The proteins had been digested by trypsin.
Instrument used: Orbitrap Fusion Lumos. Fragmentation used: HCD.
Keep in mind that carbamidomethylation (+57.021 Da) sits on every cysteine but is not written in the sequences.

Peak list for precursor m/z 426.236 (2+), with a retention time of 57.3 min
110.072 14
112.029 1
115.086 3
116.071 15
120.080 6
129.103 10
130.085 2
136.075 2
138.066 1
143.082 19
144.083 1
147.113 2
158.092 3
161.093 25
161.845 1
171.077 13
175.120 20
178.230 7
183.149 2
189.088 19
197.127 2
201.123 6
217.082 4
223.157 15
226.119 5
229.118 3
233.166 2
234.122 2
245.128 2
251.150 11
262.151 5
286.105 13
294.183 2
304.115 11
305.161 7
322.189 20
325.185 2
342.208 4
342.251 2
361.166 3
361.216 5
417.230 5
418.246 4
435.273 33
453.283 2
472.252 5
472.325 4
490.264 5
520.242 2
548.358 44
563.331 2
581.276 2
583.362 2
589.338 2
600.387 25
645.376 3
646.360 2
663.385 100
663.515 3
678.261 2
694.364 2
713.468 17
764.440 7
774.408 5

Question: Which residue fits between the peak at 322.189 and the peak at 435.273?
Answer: Gap 113.084: leucine or isoleucine (L/I), residue mass 113.084.

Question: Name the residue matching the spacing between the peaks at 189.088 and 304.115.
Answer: The spacing of 115.027 matches aspartate (D), whose residue mass is 115.027.

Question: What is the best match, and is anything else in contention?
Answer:
  STDLLFR (99%)

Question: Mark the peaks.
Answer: {"y5": 663.385, "y4": 548.358, "y3": 435.273, "a2": 161.093, "y2": 322.189, "y1": 175.120, "b2": 189.088, "b2-H2O": 171.077, "b3-H2O": 286.105, "b3": 304.115, "y6": 764.440, "y2-NH3": 305.161, "internal-DL-CO": 201.123, "imm(F)": 120.080, "prec-H2O²⁺": 417.230, "y3-NH3": 418.246, "internal-TD": 217.082, "y1-NH3": 158.092, "y5-H2O": 645.376, "internal-DL": 229.118, "y5-NH3": 646.360}

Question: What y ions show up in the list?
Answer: y1, y2, y3, y4, y5 and y6.

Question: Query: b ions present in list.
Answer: b2 and b3.

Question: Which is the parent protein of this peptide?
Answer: Histone H3-like centromeric protein A (Cenpa, O35216), residues 51 to 57.